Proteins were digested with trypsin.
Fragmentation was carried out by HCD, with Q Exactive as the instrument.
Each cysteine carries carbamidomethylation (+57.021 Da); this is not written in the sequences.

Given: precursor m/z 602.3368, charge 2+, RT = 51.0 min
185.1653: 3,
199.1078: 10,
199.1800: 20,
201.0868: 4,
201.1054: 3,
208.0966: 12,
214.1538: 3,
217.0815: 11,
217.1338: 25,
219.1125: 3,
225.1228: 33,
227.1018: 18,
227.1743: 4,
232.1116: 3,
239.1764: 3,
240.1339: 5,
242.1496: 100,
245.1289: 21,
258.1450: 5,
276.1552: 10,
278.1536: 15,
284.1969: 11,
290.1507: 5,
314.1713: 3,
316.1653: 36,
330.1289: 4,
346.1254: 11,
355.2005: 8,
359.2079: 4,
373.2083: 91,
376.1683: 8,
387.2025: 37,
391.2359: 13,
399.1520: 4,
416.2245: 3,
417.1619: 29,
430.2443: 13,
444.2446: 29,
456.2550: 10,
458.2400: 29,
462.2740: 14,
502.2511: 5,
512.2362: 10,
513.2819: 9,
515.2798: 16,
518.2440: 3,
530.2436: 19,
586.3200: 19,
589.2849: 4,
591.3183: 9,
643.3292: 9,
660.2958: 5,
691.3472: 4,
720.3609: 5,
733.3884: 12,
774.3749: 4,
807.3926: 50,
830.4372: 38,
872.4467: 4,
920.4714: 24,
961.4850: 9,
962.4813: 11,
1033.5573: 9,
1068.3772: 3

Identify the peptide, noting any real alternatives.
AVIISEEALMK
P(correct): 99%

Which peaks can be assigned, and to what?
278.1536	y2+
284.1969	b3+
391.2359	y3+
462.2740	y4+
591.3183	y5+
720.3609	y6+
807.3926	y7+
920.4714	y8+
1033.5573	y9+
Another precursor seems to contribute: LQMPFAAAPEK/2 at m/z 601.82, with b2+ 242.1496, y2+ 276.1552, y3+ 373.2083, y4+ 444.2446, y5+ 515.2798, y6+ 586.3200, y7+ 733.3884, y8+ 830.4372, y9+ 961.4850